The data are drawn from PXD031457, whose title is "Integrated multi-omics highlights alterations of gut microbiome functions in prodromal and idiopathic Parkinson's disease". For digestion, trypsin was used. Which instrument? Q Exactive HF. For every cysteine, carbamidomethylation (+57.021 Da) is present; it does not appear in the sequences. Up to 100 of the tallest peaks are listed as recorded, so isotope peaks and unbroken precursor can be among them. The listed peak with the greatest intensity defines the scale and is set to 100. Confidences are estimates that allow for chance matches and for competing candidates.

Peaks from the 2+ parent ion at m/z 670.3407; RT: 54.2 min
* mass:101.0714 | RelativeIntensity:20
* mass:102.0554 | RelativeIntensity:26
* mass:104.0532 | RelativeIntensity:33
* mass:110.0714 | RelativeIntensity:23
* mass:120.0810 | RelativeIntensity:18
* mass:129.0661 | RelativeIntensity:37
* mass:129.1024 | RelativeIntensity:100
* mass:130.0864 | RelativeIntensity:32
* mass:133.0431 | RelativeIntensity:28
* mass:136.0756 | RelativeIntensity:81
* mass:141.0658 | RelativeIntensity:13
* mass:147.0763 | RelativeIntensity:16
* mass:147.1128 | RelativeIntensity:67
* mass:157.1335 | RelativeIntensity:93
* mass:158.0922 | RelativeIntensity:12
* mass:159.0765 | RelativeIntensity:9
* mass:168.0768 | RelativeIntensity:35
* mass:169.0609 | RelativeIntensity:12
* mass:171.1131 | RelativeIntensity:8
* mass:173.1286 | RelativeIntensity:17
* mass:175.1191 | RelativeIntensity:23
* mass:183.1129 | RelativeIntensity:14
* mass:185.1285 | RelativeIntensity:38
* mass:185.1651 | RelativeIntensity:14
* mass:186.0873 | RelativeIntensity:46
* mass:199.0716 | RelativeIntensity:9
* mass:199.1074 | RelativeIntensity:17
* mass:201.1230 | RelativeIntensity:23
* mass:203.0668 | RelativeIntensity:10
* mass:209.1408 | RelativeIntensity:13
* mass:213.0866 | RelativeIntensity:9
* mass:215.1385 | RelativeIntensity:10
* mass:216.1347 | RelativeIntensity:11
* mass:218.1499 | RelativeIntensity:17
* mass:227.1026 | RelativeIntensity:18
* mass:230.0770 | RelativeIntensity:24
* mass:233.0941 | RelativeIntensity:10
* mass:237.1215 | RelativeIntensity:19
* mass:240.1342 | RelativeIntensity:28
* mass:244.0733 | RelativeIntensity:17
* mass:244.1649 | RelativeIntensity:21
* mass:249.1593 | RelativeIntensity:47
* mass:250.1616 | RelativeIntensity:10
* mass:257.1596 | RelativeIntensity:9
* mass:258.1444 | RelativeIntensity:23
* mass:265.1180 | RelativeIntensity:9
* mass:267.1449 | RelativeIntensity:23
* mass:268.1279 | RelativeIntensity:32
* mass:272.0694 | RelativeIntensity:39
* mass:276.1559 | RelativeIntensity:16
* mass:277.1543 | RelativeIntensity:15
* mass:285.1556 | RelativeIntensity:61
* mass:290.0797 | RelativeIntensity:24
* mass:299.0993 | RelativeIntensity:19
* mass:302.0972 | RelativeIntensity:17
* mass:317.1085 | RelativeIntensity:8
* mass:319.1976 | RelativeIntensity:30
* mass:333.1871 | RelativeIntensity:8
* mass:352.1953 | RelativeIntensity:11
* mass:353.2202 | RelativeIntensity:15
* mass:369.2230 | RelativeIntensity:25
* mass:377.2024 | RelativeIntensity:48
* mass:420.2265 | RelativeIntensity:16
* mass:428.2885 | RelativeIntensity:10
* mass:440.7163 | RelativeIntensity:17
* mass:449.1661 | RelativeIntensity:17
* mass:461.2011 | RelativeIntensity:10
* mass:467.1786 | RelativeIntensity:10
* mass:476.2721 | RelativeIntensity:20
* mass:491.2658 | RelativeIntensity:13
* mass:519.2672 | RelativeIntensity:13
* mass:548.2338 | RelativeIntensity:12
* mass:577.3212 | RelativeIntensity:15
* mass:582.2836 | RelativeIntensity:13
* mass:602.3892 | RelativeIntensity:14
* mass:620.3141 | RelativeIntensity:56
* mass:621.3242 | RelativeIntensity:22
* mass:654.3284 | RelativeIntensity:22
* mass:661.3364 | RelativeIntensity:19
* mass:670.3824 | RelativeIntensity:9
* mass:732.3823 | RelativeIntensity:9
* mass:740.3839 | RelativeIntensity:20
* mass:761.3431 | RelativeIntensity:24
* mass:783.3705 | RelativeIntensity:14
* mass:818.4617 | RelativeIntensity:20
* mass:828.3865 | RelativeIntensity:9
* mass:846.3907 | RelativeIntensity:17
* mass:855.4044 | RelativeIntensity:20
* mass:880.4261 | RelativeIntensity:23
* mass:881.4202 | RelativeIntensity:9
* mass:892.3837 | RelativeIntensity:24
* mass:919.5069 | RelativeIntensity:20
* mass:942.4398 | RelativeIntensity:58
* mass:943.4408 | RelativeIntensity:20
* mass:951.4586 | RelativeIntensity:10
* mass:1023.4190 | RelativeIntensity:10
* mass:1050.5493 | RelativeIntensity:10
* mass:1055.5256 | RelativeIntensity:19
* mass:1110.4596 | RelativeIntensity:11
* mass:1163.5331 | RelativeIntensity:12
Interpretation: QGVISDYTVTEK
Confidence in the match: very strong, 99%
Other contenders: none
Modified residues: none | Elemental formula: C58H94N14O22 | Calculated mass: 1338.6667 Da | Error: +0.1 ppm | Share of listed intensity explained: 40% | Precursor neutral mass: 1338.667 Da
Peaks accounted for:
ion	m/z
a1	101.0714
imm. E	102.0554
y1-H2O	129.1024
y1-NH3	130.0864
imm. Y	136.0756
y1	147.1128
a2	158.0922
b2-H2O	168.0768
b2-NH3	169.0609
b2	186.0873
a3	257.1596
y2-H2O	258.1444
b3-H2O	267.1449
b3-NH3	268.1279
y2	276.1559
b3	285.1556
y3	377.2024
int(SDYT)	467.1786
y4	476.2721
y9-H2O²⁺	519.2672
y5	577.3212
b6-H2O	582.2836
prec-H2O²⁺	661.3364
y6	740.3839
b8-H2O	846.3907
y7	855.4044
y8	942.4398
y8 M+1	943.4408
y9	1055.5256
Likely also present: ECMTSEGLITAK, charge 2, m/z 670.32; its peaks: y2 218.1499, b2 290.0797, y3 319.1976, y6 602.3892, y8 818.4617, y9 919.5069, y10 1050.5493